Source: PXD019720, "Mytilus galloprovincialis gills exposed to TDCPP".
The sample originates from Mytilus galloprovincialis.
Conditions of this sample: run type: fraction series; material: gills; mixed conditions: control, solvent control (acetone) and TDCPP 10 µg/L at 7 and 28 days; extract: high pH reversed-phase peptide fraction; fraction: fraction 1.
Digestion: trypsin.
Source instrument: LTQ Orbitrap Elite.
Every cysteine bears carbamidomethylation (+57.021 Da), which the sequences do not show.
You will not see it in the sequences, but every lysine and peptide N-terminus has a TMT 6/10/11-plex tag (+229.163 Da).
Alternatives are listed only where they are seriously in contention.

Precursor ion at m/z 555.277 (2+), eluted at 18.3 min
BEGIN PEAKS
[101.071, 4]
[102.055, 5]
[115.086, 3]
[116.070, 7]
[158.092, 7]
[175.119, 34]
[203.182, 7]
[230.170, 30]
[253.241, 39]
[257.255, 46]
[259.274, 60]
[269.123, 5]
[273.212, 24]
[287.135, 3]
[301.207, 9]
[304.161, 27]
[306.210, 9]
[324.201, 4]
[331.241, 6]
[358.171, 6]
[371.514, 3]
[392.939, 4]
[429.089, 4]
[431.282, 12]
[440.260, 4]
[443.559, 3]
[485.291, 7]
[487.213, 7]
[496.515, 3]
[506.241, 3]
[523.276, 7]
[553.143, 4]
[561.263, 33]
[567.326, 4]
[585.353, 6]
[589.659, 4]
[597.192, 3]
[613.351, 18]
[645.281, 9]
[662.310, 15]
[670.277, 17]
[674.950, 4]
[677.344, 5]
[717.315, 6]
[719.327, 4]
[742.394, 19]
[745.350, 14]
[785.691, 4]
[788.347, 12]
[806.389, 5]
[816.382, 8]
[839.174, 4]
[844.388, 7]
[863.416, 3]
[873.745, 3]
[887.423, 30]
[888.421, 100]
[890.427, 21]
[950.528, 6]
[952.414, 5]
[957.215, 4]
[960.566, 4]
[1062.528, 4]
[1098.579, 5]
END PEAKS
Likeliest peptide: AM(+15.99)TQEER - 99%
Elemental formula: C41[13C]4H77N12[15N]O17S; Theoretical neutral mass: 1108.5386 Da; Explained intensity: 35%; Bonds covered: 6 of 6; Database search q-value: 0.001; Protein: RNA helicase (MGAL_10B028600, A0A8B6HFM6); Neutral mass: 1108.539 Da; Order taken from the database: none
Interpreted peaks: y1 +R = 175.119; y2 +E = 304.161; y4 +QE = 561.263; y5 +T = 662.310; b1 +A = 301.207; b4 +M(+15.99)TQ = 677.344; b5 +E = 806.389; y1-NH3 = 158.092; y2-NH3 = 287.135; y5-NH3 = 645.281; y6-CH4SO = 745.350; b3-CH4SO = 485.291; b4-CH4SO = 613.351; b5-CH4SO = 742.394; a1 = 273.212; parent-CH4SO++ = 523.276; imm. Q = 101.071; imm. E = 102.055; tag ion = 230.170